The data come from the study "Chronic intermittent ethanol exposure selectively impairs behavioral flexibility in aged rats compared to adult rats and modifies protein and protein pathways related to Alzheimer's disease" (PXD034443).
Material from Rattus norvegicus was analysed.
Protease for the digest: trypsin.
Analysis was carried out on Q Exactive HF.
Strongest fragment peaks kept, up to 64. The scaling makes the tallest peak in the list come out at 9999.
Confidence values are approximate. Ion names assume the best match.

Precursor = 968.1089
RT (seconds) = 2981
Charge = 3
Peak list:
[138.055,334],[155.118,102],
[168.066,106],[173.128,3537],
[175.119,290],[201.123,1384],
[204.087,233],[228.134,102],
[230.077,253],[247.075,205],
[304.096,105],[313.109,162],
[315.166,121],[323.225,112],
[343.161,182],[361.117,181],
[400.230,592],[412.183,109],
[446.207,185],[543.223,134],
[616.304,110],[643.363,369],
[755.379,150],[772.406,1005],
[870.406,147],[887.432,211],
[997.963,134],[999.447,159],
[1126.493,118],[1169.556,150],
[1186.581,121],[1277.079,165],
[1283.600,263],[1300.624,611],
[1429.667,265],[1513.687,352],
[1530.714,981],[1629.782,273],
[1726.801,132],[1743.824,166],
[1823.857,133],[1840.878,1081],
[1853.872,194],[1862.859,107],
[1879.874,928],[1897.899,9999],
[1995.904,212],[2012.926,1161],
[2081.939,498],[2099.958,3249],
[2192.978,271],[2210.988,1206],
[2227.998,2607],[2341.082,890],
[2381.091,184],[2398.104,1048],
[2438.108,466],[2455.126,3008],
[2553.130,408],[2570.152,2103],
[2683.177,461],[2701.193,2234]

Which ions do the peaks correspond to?
175.119	y1
400.230	y3
643.363	y5
772.406	y6
887.432	y7
1186.581	y10
1300.624	y11
1429.667	y12
1530.714	y13
1629.782	y14
1743.824	y15
1840.878	y16
1897.899	y17
2012.926	y18
2099.958	y19
201.123	b2
755.379	y6-NH3
870.406	y7-NH3
999.447	y8-NH3
1169.556	y10-NH3
1283.600	y11-NH3
1513.687	y13-NH3
1726.801	y15-NH3
1823.857	y16-NH3
1879.874	y17-H2O
1995.904	y18-NH3
997.963	y18-H2O++
2081.939	y19-H2O
2210.988	y20-H2O
2381.091	y22-H2O
2438.108	y23-H2O
2553.130	y24-H2O
1277.079	y24-H2O++
543.223	b6-H2O
173.128	a2
228.134	internal-GGL
230.077	internal-DGG
247.075	internal-MD
304.096	internal-MDG
315.166	internal-NVT
343.161	internal-DGGL
361.117	internal-MDGG

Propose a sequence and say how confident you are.
TVMDGGLESDGPNVTENGLEDESRPQR
ID confidence: 99%
Alternatives: none

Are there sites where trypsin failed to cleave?
Missed sites: 0.